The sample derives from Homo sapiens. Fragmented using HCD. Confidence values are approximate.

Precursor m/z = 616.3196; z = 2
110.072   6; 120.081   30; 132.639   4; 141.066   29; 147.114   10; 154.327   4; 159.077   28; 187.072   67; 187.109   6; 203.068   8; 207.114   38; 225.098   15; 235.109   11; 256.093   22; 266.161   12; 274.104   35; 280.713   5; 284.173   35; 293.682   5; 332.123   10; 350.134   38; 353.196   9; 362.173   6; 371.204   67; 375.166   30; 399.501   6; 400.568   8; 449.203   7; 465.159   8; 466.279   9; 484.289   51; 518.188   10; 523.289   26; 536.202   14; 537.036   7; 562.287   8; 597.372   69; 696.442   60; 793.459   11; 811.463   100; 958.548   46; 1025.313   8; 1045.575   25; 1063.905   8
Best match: ADSFDVLLSHK
Chance of being right: 99%
Alternatives: none
Modifications: none; Formula: C55H86N14O18; Calculated monoisotopic mass: 1230.6245 Da; Precursor error: +0.2 ppm; Bond coverage: 9 of 10; Protein's organism: Homo sapiens; Measured neutral mass: 1230.625 Da; Residues the ladder does not order: A1-D2
Interpreted peaks:
110.072,imm H
120.081,imm F
147.114,y1
159.077,a2
187.072,b2
203.068,int. DS
207.114,int. SF-28
225.098,int. SH
235.109,int. SF
256.093,b3-18
266.161,y2-18
274.104,b3
284.173,y2
332.123,int. DSF-18
350.134,int. DSF
353.196,y3-18
362.173,int. FDV
371.204,y3
449.203,int. SFDV
466.279,y4-18
484.289,y4
518.188,b5-18
523.289,y9^2+
536.202,b5
597.372,y5
696.442,y6
793.459,y7-18
811.463,y7
958.548,y8
1045.575,y9